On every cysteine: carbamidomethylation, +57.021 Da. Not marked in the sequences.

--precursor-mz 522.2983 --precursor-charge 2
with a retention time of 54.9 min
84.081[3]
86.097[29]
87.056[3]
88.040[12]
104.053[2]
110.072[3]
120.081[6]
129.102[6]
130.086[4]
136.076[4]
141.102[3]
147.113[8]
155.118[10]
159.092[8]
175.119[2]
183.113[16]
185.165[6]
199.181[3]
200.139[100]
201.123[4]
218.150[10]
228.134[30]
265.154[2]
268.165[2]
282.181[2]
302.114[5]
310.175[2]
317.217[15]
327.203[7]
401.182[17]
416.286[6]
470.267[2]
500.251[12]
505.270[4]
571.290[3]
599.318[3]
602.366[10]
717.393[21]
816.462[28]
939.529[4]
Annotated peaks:
  147.113 y1
  218.150 y2
  317.217 y3
  416.286 y4
  602.366 y5
  717.393 y6
  816.462 y7
  228.134 b2
  327.203 b3
  129.102 y1-18
  130.086 y1-17
  201.123 y2-17
  310.175 b3-17
  87.056 a1
  200.139 a2
  302.114 internal DW
  401.182 internal VDW
  500.251 internal VDWV
  84.081 immonium K-17
  86.097 immonium L/I
  88.040 immonium D
  159.092 immonium W
Candidates, best first:
- NLVDWVVAK 99%
Modifications: none | Elemental formula: C49H78N12O13 | Calculated monoisotopic mass: 1042.5811 Da | Explained intensity: 81% | Bond coverage: 7 of 8 | Protein: ATP synthase subunit b (PSYICH_LOCUS5346, A0A9P0CQM4) | Location: 216-224 | Species: Psylliodes chrysocephalus | Order taken from the database: N1-L2

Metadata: The material is from Psylliodes chrysocephalus. Digestion: trypsin. The fragmentation method was HCD, and the measurements were made on Q Exactive.